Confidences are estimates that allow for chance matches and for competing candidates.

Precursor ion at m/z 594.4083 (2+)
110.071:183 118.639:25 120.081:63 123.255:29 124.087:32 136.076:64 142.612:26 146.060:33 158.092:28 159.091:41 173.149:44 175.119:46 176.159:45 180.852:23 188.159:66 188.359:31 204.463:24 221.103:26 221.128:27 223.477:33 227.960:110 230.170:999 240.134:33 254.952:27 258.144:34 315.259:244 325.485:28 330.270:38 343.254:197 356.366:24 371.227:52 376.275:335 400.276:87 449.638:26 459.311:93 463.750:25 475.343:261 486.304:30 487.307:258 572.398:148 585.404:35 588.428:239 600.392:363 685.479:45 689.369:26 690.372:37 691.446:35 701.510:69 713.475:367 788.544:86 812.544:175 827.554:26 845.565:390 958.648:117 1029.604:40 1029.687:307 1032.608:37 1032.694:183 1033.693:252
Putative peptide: (tmt)-IGSIIVK(tmt)
Probability: 95%
Alternative assignments: -
Elemental formula: C50[13C]8H104N10[15N]2O13
Monoisotopic mass: 1186.8055 Da
Intensity explained: 67%
Bonds covered: 6 of 6
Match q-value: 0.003
Peak labels:
  376.28 y1
  475.34 y2
  588.43 y3
  701.51 y4
  788.54 y5
  845.57 y6
  343.25 b1
  400.28 b2
  487.31 b3
  600.39 b4
  713.48 b5
  812.54 b6
  827.55 y6-H2O
  315.26 a1
  459.31 a3
  572.40 a4
  685.48 a5
  585.40 precursor-H2O^2+
  240.13 GSI-H2O internal
  258.14 GSI internal
  371.23 GSII internal
  230.17 tag ion

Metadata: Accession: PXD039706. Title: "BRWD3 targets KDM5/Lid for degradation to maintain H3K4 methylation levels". Taxonomy: Drosophila melanogaster. Sample conditions: material: embryos; time: 18-24 h after egg laying; extract: anti-HA immunoprecipitation; mixed conditions: BRWD3-HA IP and Oregon-R control IP, 3 replicates each. The proteins had been digested by trypsin. MS instrument: Orbitrap Fusion | fragmentation: HCD.